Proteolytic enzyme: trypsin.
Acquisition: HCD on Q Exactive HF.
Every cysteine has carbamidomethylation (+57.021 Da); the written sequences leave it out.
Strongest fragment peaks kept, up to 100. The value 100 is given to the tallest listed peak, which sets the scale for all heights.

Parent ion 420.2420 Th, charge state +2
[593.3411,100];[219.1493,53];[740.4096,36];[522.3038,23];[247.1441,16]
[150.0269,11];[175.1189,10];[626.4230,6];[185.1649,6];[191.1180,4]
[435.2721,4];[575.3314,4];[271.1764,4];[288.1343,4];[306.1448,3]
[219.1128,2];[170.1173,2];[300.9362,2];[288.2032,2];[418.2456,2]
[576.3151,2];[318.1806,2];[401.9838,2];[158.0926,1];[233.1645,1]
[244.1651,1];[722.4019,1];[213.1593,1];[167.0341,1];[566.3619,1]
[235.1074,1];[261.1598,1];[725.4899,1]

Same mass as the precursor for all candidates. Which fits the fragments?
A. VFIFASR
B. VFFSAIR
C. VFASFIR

C, VFASFIR. Matches (b and y ions) = 4 for A, 5 for B and 8 for C.

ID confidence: confident
Ion assignments: y1-NH3 = 158.0926, y1 = 175.1189, int. FA-CO = 191.1180, int. FA = 219.1128, a2 = 219.1493, int. FI-CO = 233.1645, int. SF = 235.1074, b2 = 247.1441, int. FI = 261.1598, y2-NH3 = 271.1764, int. FAS-H2O = 288.1343, y2 = 288.2032, int. FAS = 306.1448, b3 = 318.1806, y3-NH3 = 418.2456, y3 = 435.2721, y4 = 522.3038, y5-H2O = 575.3314, y5-NH3 = 576.3151, y5 = 593.3411, y6-H2O = 722.4019, y6 = 740.4096